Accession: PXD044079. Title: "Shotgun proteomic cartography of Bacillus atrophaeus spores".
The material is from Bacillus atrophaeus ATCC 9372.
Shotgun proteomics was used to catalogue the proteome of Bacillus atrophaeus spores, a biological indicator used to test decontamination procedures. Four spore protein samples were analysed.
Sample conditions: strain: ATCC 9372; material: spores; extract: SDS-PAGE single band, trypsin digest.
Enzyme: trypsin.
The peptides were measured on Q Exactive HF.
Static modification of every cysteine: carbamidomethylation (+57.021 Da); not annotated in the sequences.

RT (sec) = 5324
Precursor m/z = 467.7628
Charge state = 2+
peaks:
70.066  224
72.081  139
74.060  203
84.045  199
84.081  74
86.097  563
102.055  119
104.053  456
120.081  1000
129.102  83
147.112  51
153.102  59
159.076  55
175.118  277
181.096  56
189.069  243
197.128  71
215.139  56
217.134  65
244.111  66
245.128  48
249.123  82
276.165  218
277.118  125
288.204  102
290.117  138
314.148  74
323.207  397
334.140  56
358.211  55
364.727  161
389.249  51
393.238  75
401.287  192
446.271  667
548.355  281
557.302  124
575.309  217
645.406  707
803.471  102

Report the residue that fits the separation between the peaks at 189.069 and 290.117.
The spacing of 101.048 matches threonine (T), whose residue mass is 101.048.

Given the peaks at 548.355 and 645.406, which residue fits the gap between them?
Gap 97.051: proline (P), residue mass 97.053.

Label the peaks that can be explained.
y1 +R	175.12
y2 +L	288.20
y3 +L	401.29
y4 +F	548.36
y5 +P	645.41
y5++	323.21
y7 +GT	803.47
b2 +MG	189.07
b3 +T	290.12
y6-H2O++	364.73
y7-H2O++	393.24
internal GT	159.08
internal PF-CO	217.13
internal PF	245.13
internal PFL	358.21
imm(P)	70.07
imm(T)	74.06
imm(L/I)	86.10
imm(M)	104.05
imm(F)	120.08

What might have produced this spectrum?
MGTPFLLR
How sure: very strong, 99%

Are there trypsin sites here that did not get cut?
There are none.